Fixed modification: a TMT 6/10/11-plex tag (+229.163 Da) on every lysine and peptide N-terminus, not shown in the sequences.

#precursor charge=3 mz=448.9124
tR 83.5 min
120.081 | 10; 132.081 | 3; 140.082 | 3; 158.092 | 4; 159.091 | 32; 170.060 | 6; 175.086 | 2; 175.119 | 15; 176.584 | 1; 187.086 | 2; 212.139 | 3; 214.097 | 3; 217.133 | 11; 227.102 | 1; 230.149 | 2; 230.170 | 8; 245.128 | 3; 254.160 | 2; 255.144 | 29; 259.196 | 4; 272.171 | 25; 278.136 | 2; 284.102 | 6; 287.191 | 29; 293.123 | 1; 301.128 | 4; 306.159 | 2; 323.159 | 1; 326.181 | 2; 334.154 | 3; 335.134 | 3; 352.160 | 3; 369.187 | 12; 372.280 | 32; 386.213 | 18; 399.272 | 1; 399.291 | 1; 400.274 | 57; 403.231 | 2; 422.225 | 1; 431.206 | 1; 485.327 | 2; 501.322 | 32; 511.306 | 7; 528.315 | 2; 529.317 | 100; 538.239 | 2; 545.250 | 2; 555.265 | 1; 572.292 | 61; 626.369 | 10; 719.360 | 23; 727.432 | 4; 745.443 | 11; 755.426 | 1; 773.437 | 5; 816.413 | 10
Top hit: GLEPFWNPR
How sure: very strong, 99%
Modifications: only the fixed ones
Chemical formula: C61[13C]4H94N15[15N]O15
Calculated monoisotopic mass: 1343.7189 Da
Mass error: -2.6 ppm
Explained intensity: 91%
Bonds covered: 8 of 8
Order not shown by the fragments: none
Assignments:
120.081 | 10 immonium F; 132.081 | 3 unassigned; 140.082 | 3 unassigned; 158.092 | 4 y1-17; 159.091 | 32 immonium W; 170.060 | 6 unassigned; 175.086 | 2 unassigned; 175.119 | 15 y1; 176.584 | 1 unassigned; 187.086 | 2 unassigned; 212.139 | 3 unassigned; 214.097 | 3 unassigned; 217.133 | 11 int. PF-28; 227.102 | 1 int. EP; 230.149 | 2 unassigned; 230.170 | 8 intact tag; 245.128 | 3 int. PF; 254.160 | 2 y2-18; 255.144 | 29 y2-17; 259.196 | 4 a1; 272.171 | 25 y2; 278.136 | 2 y4-17^2; 284.102 | 6 unassigned; 287.191 | 29 b1; 293.123 | 1 unassigned; 301.128 | 4 int. WN; 306.159 | 2 int. FW-28; 323.159 | 1 unassigned; 326.181 | 2 unassigned; 334.154 | 3 int. FW; 335.134 | 3 unassigned; 352.160 | 3 unassigned; 369.187 | 12 y3-17; 372.280 | 32 a2; 386.213 | 18 y3; 399.272 | 1 unassigned; 399.291 | 1 unassigned; 400.274 | 57 b2; 403.231 | 2 unassigned; 422.225 | 1 unassigned; 431.206 | 1 int. PFW; 485.327 | 2 unassigned; 501.322 | 32 a3; 511.306 | 7 b3-18; 528.315 | 2 unassigned; 529.317 | 100 b3; 538.239 | 2 unassigned; 545.250 | 2 int. PFWN; 555.265 | 1 y4-17; 572.292 | 61 y4; 626.369 | 10 b4; 719.360 | 23 y5; 727.432 | 4 unassigned; 745.443 | 11 a5; 755.426 | 1 b5-18; 773.437 | 5 b5; 816.413 | 10 y6

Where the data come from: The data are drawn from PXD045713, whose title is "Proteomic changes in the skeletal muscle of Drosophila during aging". The sample originates from Drosophila melanogaster. Experimental condition: run type: fraction series; strain: w1118; material: thorax (skeletal muscle), male; mixed conditions: age 1 week and 8 weeks; fraction: 3. The enzyme used for digestion was trypsin. MS2 spectra: HCD, acquired on Orbitrap Fusion.